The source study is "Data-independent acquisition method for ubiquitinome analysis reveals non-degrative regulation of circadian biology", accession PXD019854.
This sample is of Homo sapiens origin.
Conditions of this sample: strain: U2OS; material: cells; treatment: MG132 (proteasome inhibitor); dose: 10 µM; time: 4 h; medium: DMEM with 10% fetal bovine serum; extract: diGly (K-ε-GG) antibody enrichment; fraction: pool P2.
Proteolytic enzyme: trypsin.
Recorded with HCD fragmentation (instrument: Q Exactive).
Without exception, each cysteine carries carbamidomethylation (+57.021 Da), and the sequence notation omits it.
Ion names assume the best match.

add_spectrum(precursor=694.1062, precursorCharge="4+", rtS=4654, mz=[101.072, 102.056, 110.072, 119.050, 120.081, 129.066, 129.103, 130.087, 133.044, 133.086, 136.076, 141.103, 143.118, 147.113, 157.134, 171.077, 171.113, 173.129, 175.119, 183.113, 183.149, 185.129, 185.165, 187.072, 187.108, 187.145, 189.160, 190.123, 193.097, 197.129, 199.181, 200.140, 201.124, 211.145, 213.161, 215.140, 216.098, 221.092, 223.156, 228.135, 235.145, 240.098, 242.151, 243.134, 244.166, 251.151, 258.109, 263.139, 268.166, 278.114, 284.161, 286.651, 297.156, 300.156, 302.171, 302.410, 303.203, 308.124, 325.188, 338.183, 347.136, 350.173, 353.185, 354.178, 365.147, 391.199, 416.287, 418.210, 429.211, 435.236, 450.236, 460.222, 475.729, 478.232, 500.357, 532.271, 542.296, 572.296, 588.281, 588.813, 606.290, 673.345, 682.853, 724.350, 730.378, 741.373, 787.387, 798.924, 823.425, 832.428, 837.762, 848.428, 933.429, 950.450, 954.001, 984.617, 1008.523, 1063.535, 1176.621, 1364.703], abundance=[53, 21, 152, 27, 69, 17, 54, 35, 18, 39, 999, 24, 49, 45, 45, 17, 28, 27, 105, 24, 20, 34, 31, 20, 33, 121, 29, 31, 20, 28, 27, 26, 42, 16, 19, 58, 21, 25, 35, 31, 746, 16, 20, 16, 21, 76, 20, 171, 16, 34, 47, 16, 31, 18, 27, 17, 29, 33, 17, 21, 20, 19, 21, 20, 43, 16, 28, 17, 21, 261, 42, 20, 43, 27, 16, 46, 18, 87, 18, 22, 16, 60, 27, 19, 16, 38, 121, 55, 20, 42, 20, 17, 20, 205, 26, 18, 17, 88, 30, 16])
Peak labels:
imm. Y	136.076
a2	235.145
y3	435.236
y7	950.450
b2	263.139
imm. H	110.072
internal TL-CO	187.145
y6	787.387
y1	175.119
y8	1063.535
y4	572.296
y5	673.345
internal TL	215.140
imm. Q	101.072
internal GL-CO	143.118
internal LST-H2O	284.161
y8(2+)	532.271
internal SGYG	365.147
y7(2+)	475.729
internal LS	201.124
y14(2+)	832.428
internal YN	278.114
internal VS	187.108
internal SGY	308.124
y9	1176.621
internal GL	171.113
internal TL-H2O	197.129
internal LST	302.171
internal LS-CO	173.129
y11(2+)	682.853
internal GY	221.092
internal LS-H2O	183.113
y9(2+)	588.813
y2	338.183
internal K(gg)GE	429.211
internal NT	216.098
imm. E	102.056
internal LQ	242.151
y21(3+)	837.762
internal GE	187.072
y14-H2O(2+)	823.425
y7-NH3	933.429
internal GY-CO	193.097
b3	350.173
internal K(gg)GEL	542.296
internal GEL	300.156
y3-NH3	418.210
y16-H2O(2+)	1008.523
y4(2+)	286.651
internal LYN	391.199
y11	1364.703
internal EL	243.134
Proposed sequence: YVSGYGLQK(gg)GELSTLLYNTHPYR - 0.99
PTMs: a diglycine remnant of ubiquitin on K9 | Chemical formula: C126H189N33O38 | Theoretical neutral mass: 2772.3871 Da | Precursor error: +3.1 ppm | Cleavages seen: 13 of 22 | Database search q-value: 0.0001 | Precursor neutral mass: 2772.396 Da